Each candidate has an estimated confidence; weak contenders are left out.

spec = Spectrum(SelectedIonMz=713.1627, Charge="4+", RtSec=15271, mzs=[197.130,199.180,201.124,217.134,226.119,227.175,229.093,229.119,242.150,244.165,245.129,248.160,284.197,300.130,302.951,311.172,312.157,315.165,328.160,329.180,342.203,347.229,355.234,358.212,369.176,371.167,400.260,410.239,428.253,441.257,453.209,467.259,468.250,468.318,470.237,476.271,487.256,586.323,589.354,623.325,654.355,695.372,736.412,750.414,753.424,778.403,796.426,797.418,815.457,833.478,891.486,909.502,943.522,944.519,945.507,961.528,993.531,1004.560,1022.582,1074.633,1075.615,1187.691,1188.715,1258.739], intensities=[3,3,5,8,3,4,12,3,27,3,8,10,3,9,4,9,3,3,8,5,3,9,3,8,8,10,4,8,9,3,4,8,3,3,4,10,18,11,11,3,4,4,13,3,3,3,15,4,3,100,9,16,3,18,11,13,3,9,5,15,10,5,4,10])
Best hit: ALGSVGPVDLLVNNAAVALLQPFLEVTK selected as M+1
Reliability: 90%
Explained intensity: 88%; Bond coverage: 16 of 27; Taxon: Homo sapiens; Observed mass: 2848.622 Da (M+1 peak); Order not shown by the fragments: A1-G3, G6-D9, V12-V17, T27-K28
Peak labels: {"y2": 248.160, "y3": 347.229, "y4": 476.271, "y5": 589.354, "y6": 736.412, "y7": 833.478, "y8": 961.528, "y9": 1074.633, "y10": 1187.691, "y11": 1258.739, "b3": 242.150, "b4": 329.180, "b5": 428.253, "b9": 796.426, "b10": 909.502, "b11": 1022.582, "y7-H2O": 815.457, "y8-H2O": 943.522, "y8-NH3": 944.519, "y20-H2O++": 1075.615, "b4-H2O": 311.172, "b5-H2O": 410.239, "b6-H2O": 467.259, "b9-H2O": 778.403, "b10-H2O": 891.486, "b11-H2O": 1004.560, "int(PV)": 197.130, "int(LL-CO)": 199.180, "int(VT)": 201.124, "int(PF-CO)": 217.134, "int(QP)": 226.119, "int(LL)": 227.175, "int(NN)": 229.093, "int(DL)": 229.119, "int(PF)": 245.129, "int(VAL)": 284.197, "int(NNA)": 300.130, "int(PVD)": 312.157, "int(VNN)": 328.160, "int(DLL)": 342.203, "int(LLQ)": 355.234, "int(PFL)": 358.212, "int(GPVD)": 369.176, "int(NNAA)": 371.167, "int(PFLE)": 487.256, "int(PFLEV)": 586.323}

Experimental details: Taxon: Homo sapiens. Conditions of this sample: material: cell line; strain: CAOV3. The enzyme used for digestion was trypsin. How were the ions fragmented? By HCD.